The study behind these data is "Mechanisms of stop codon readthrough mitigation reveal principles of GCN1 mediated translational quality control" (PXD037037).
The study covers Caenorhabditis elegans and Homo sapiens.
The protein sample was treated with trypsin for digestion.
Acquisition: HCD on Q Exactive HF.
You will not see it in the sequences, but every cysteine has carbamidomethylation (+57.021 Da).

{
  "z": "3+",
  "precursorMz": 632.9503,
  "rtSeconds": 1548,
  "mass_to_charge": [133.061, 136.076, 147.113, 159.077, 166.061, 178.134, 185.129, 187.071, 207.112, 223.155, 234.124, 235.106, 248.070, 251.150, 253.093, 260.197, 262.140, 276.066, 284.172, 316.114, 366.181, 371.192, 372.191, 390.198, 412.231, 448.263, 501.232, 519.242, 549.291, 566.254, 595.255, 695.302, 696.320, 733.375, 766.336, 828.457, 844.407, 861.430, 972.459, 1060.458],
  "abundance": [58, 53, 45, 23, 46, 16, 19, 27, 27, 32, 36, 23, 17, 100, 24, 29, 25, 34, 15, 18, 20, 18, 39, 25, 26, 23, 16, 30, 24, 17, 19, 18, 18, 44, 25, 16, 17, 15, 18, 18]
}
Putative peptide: LHDAEEAASNYM(ox)HGAHK
ID confidence: 99%
Close rivals: nothing close
Monoisotopic mass: 1895.8221 Da
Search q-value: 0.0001
From protein: Plant Late Embryo Abundant (LEA) related (lea-1, H2FLL1)
Protein positions: 1239-1255
Taxon: Caenorhabditis elegans
Fragment annotation:
* 136.076 = immonium Y
* 147.113 = y1
* 223.155 = a2
* 251.150 = b2
* 284.172 = y2
* 316.114 = DAE internal
* 366.181 = b3
* 412.231 = y4
* 549.291 = y5
* 566.254 = b5
* 595.255 = y16^3
* 695.302 = b6
* 696.320 = y6
* 766.336 = b7
* 1060.458 = y9
Likely co-fragmented peptide: DCQQTLEQDK (2+, m/z 632.78): y2 262.140, b2 276.066, y3 390.198, y4 519.242, y6 733.375, y7 861.430